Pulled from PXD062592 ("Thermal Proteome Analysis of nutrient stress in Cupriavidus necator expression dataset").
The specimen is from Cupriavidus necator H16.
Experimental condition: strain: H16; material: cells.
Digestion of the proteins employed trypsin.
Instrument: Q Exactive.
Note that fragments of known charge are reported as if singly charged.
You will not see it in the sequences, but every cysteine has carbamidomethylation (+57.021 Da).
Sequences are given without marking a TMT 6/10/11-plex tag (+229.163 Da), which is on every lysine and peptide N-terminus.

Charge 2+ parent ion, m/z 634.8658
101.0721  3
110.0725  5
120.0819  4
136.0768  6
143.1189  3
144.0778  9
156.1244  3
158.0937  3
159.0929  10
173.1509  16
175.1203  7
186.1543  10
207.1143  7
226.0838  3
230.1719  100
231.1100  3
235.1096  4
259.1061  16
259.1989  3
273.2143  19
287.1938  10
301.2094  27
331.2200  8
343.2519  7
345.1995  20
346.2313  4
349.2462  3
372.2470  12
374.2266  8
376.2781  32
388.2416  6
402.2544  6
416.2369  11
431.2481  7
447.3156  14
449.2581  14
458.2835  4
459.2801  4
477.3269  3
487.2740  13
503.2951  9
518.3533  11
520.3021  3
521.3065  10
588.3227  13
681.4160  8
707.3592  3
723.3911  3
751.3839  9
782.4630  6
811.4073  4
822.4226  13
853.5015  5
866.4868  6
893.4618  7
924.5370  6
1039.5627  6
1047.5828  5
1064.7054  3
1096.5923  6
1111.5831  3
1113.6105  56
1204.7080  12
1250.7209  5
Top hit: DAATYAAK
Certainty: secure, 99%
Elemental formula: C51[13C]8H95N11[15N]2O17
Theoretical neutral mass: 1267.7178 Da
Explained intensity: 44%
Bonds covered: 7 of 7
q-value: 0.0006
Organism: Cupriavidus necator
Measured neutral mass: 1267.717 Da
Termini: one end was not made by the enzyme
Marked peaks:
- y1 +K, 376.2781
- y2 +A, 447.3156
- y3 +A, 518.3533
- y4 +Y, 681.4160
- y5 +T, 782.4630
- y6 +A, 853.5015
- y7 +A, 924.5370
- b1 +D, 345.1995
- b2 +A, 416.2369
- b3 +A, 487.2740
- b4 +T, 588.3227
- b5 +Y, 751.3839
- b6 +A, 822.4226
- b7 +A, 893.4618
- a2, 388.2416
- a3, 459.2801
- a5, 723.3911
- imm(Y), 136.0768
- whole tag, 230.1719